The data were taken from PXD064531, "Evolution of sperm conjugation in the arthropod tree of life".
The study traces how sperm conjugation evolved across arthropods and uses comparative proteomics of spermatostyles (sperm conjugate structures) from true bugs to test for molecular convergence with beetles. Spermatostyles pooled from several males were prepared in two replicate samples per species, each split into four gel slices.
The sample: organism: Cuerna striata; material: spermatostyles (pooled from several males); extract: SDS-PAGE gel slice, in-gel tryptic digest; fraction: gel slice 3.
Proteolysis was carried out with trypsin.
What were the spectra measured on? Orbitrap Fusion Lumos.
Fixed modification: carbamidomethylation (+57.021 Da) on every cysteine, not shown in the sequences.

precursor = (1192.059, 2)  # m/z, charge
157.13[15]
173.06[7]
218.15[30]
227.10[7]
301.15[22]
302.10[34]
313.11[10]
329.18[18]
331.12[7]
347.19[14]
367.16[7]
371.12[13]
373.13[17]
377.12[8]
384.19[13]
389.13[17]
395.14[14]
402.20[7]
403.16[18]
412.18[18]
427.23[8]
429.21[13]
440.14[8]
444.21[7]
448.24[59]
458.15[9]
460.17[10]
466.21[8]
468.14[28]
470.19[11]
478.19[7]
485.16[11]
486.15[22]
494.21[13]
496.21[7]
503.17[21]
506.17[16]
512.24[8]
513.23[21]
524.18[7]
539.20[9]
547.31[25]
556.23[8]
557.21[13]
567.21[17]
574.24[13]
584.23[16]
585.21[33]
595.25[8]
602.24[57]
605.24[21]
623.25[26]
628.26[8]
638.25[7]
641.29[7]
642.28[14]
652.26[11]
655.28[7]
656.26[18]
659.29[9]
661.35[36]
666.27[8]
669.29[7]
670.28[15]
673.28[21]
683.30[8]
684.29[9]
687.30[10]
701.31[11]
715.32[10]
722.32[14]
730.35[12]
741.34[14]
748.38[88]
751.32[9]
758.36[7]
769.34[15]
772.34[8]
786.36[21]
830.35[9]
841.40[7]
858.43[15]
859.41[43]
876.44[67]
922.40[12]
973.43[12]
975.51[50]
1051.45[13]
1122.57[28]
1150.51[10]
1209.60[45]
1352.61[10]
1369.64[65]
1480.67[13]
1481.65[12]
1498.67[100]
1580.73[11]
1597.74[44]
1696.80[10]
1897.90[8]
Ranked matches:
1) AIN[+0.9840]GESNVVECSFVQSNVTEAK [strong, 90%]
Modifications: deamidation on N3
Elemental formula: C99H159N27O39S
Calculated monoisotopic mass: 2382.1009 Da
Share of listed intensity explained: 53%
Bond coverage: 15 of 21
Neutral mass: 2382.103 Da
Order taken from the database: A1-E5, S6-N7, A21-K22
Matched peaks:
mz,ion
173.06,internal N[+0.9840]G
218.15,y2
301.15,internal SNV
302.10,internal N[+0.9840]GE
313.11,internal ESN-18
329.18,y3-18
331.12,internal ESN
347.19,y3
395.14,internal CSF
402.20,internal SNVT
429.21,internal VQSN
448.24,y4
524.18,internal ECSF
547.31,y5
556.23,b6-17
661.35,y6
669.29,b7-18
748.38,y7
758.36,a8
769.34,b8-17
786.36,b8
858.43,y8-18
859.41,y8-17
876.44,y8
975.51,y9
1122.57,y10
1209.60,y11
1352.61,y12-17
1369.64,y12
1480.67,y13-18
1481.65,y13-17
1498.67,y13
1580.73,y14-17
1597.74,y14
1696.80,y15
1897.90,y17